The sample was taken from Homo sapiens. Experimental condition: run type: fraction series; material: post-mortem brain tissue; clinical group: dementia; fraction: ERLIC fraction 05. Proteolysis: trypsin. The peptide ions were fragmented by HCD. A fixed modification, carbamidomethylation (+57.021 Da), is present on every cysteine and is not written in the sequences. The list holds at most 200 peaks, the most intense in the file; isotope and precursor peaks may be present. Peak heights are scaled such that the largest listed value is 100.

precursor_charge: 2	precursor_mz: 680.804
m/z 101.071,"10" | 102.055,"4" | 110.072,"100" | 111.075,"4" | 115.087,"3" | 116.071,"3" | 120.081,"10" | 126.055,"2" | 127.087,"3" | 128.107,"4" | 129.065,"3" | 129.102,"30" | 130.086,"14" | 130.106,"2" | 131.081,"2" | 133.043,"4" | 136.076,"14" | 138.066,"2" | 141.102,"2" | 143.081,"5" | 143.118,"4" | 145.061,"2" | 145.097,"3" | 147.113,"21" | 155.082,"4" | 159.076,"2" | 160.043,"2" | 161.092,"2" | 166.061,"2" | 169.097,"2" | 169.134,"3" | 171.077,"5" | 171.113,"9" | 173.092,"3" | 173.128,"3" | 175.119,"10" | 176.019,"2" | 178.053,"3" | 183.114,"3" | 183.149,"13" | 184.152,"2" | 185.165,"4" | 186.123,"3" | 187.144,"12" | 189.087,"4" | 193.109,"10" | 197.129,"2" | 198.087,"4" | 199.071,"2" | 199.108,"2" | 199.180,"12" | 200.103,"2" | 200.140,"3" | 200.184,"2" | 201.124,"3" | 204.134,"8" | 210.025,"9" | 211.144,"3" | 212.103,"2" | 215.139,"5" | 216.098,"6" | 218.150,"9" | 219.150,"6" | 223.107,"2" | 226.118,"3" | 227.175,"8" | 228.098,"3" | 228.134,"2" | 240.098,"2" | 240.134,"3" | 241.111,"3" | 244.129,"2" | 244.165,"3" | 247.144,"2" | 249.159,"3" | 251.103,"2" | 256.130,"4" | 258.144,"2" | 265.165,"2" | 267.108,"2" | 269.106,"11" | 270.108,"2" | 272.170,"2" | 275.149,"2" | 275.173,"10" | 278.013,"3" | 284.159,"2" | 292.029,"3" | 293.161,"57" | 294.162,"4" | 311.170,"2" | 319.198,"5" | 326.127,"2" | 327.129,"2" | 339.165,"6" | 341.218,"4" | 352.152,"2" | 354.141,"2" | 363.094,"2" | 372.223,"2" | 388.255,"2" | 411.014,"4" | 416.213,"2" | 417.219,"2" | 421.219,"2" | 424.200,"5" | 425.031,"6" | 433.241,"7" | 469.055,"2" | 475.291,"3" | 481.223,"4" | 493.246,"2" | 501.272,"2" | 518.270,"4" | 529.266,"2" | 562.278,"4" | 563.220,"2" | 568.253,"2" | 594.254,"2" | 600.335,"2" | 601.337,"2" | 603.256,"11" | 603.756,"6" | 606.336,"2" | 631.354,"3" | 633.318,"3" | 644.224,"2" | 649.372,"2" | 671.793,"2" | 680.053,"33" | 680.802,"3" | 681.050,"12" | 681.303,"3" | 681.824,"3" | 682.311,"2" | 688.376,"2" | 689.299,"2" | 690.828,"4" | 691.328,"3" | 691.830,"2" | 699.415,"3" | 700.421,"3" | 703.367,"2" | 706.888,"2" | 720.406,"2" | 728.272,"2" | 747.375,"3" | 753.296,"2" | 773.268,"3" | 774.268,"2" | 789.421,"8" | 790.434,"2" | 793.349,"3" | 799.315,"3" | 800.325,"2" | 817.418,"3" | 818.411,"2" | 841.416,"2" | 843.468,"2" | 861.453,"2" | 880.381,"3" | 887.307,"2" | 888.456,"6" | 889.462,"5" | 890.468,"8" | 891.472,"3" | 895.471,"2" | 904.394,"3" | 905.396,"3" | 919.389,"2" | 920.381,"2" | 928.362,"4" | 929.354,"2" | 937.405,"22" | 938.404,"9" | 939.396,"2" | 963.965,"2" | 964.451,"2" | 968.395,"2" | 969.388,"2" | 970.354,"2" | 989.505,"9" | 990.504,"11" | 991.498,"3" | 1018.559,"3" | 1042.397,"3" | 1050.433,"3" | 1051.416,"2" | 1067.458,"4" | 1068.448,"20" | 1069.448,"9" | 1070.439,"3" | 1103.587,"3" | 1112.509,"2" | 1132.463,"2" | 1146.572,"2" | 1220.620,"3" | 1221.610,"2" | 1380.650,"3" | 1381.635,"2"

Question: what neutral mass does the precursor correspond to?
1359.593 Da, obtained as 2 × (m/z − 1.00728).

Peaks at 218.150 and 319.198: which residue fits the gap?
Subtraction gives 101.048, which matches the residue mass of threonine (T) (101.048).

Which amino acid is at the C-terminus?
Lysine (K).

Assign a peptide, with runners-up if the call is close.
* (ac)-IHMGSCAENTAK	0.99

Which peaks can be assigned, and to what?
- imm(E), 102.055
- imm(H), 110.072
- imm(H) M+1, 111.075
- a1, 128.107
- y1-H2O, 129.102
- y1-NH3, 130.086
- y1-H2O M+1, 130.106
- imm(C(cam)), 133.043
- internal GS, 145.061
- internal TA-CO, 145.097
- y1, 147.113
- internal TA-H2O, 155.082
- internal TA, 173.092
- internal NT-H2O, 198.087
- y2-H2O, 200.140
- y2-NH3, 201.124
- internal NT, 216.098
- y2, 218.150
- internal HM-CO, 241.111
- a2, 265.165
- internal HM, 269.106
- internal HM M+1, 270.108
- b2-H2O, 275.149
- b2, 293.161
- b2 M+1, 294.162
- y3, 319.198
- internal HMG, 326.127
- y4-NH3, 416.213
- b3, 424.200
- y4, 433.241
- b4, 481.223
- y5, 562.278
- b10-H2O 2+, 563.220
- b5, 568.253
- y11-H2O 2+, 594.254
- y11 2+, 603.256
- y11 2+ M+1, 603.756
- y6, 633.318
- parent-H2O 2+, 671.793
- parent 2+, 680.802
- parent 2+ M+1, 681.303
- y7, 793.349
- b7, 799.315
- b7 M+1, 800.325
- y8, 880.381
- y9-H2O, 919.389
- y9-NH3, 920.381
- b8, 928.362
- y9, 937.405
- y9 M+1, 938.404
- b9, 1042.397
- y10-H2O, 1050.433
- y10-NH3, 1051.416
- y10, 1068.448
- y10 M+1, 1069.448

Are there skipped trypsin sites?
No, none.

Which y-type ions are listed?
y1, y2, y3, y4, y5, y6, y7, y8, y9, y10 and y11.